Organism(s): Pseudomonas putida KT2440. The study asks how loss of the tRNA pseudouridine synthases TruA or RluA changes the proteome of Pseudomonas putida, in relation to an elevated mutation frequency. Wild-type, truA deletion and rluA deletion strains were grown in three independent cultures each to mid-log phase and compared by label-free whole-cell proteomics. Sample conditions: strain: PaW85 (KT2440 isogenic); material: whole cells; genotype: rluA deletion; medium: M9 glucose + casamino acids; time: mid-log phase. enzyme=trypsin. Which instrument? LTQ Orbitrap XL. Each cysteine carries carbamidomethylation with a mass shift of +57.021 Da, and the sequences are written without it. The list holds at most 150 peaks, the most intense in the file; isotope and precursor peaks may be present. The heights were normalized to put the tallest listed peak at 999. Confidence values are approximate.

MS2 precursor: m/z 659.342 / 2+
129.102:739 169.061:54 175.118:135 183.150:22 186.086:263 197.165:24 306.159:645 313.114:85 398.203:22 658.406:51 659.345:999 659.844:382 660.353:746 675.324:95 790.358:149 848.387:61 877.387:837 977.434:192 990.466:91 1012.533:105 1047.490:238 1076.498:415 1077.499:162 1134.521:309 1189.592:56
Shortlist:
* KIVEQEGLDMR (prob. 99%)
PTMs: none
Chemical formula: C55H96N16O19S
Calculated monoisotopic mass: 1316.6758 Da
Matched intensity: 46%
Bonds covered: 6 of 10
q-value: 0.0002
From protein: Translation initiation factor IF-2 (infB, Q88DV7)
Position in protein: 713-723
Protein's organism: Pseudomonas putida
Neutral mass: 1316.669 Da
Fragment assignments:
175.118,y1
306.159,y2
659.345,parent(2+)
659.844,parent(2+) 13C
848.387,y7
977.434,y8
1012.533,b9
1076.498,y9
1077.499,y9 13C
1189.592,y10